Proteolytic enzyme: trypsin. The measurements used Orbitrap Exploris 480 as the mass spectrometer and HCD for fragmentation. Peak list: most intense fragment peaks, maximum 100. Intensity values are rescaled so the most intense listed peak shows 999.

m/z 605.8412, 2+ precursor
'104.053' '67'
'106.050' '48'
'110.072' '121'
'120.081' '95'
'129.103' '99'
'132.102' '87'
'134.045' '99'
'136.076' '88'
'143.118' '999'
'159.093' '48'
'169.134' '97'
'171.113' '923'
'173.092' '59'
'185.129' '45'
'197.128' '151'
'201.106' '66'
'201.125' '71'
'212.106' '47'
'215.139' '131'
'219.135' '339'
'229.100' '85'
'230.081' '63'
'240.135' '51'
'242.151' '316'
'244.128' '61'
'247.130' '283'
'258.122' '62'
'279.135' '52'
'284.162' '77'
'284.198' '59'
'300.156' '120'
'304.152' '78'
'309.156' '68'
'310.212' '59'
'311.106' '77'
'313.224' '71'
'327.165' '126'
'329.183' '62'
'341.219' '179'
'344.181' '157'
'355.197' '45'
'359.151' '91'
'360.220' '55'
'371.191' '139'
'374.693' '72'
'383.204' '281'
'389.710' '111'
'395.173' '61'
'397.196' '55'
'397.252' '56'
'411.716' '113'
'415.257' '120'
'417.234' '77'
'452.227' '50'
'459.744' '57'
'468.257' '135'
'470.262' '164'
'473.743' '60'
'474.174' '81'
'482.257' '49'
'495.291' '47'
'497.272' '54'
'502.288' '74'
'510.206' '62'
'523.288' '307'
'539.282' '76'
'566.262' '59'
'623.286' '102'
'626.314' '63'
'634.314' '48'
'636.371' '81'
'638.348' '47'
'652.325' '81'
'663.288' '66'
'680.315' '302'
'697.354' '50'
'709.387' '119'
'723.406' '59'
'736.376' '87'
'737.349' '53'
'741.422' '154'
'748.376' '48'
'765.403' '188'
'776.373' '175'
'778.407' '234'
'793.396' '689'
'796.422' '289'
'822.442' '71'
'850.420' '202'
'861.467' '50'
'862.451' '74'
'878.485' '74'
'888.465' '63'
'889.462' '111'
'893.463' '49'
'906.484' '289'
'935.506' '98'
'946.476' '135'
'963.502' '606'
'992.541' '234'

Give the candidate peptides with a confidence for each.
AVAVEPAASPVLS
Confidence in the match: high

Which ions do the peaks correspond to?
143.118 [a2], 171.113 [b2], 219.135 [y2], 242.151 [b3], 523.288 [int. PAASPV], 796.422 [b9], 778.407 [b9-18], 992.541 [b11], 341.219 [b4], 470.262 [b5], 741.422 [y8], 327.165 [int. PAAS], 300.156 [int. AVE], 415.257 [y4], 709.387 [b8], 284.162 [int. SPV], 502.288 [y5], 313.224 [a4], 201.125 [y2-18], 723.406 [y8-18], 310.212 [int. PVL], 240.135 [int. PAA], 106.050 [y1], 638.348 [b7], 355.197 [int. ASPV]

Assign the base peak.
The identity of the m/z 143.118 peak is a2: the first 2 residues (AV), charge 1+, minus CO.